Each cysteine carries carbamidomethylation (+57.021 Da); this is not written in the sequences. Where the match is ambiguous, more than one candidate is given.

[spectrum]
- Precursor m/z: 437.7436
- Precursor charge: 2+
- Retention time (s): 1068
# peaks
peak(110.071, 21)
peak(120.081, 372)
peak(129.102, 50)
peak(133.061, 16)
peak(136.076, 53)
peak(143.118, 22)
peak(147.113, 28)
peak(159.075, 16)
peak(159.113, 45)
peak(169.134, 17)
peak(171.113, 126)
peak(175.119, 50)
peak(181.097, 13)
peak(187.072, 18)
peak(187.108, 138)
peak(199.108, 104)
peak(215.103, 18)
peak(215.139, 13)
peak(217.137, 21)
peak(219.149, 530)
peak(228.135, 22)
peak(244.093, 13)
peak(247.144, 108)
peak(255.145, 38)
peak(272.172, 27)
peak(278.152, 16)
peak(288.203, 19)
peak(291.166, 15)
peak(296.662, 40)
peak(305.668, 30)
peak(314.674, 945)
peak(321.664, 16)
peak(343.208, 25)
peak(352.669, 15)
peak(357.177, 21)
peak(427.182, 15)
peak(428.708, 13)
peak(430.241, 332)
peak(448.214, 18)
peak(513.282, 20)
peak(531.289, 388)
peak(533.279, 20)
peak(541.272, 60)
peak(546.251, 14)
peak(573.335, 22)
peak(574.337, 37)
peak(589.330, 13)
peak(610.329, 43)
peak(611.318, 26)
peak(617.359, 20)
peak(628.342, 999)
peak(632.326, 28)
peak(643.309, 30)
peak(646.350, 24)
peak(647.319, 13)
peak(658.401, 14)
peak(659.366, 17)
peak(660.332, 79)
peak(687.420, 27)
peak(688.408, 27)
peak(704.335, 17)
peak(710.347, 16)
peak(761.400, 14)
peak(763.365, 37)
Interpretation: FVPTSAPR 0.99
Chemical formula: C40H63N11O11 | Precursor mass error: +2.1 ppm | Share of listed intensity explained: 78% | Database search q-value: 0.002 | From protein: Endoplasmin (Hsp90b1, P08113) | Organism: Mus musculus | Peptide ends: one end was not made by the enzyme | Order not shown by the fragments: F1-V2
Explained peaks: y1 (175.119) | y2 (272.172) | y3 (343.208) | y4 (430.241) | y5 (531.289) | y6 (628.342) | y6++ (314.674) | b2 (247.144) | y2-NH3 (255.145) | y5-H2O (513.282) | y6-H2O (610.329) | y6-NH3 (611.318) | y6-H2O++ (305.668) | a2 (219.149) | internal SA (159.075) | internal PT-CO (171.113) | internal PT-H2O (181.097) | internal PT (199.108) | internal PTSA (357.177) | Imm-F (120.081)

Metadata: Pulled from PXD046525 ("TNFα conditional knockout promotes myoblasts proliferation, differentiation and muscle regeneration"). The origin of the sample is Mus musculus. The peptides result from digestion with trypsin. Recorded with HCD fragmentation (instrument: Orbitrap Exploris 480).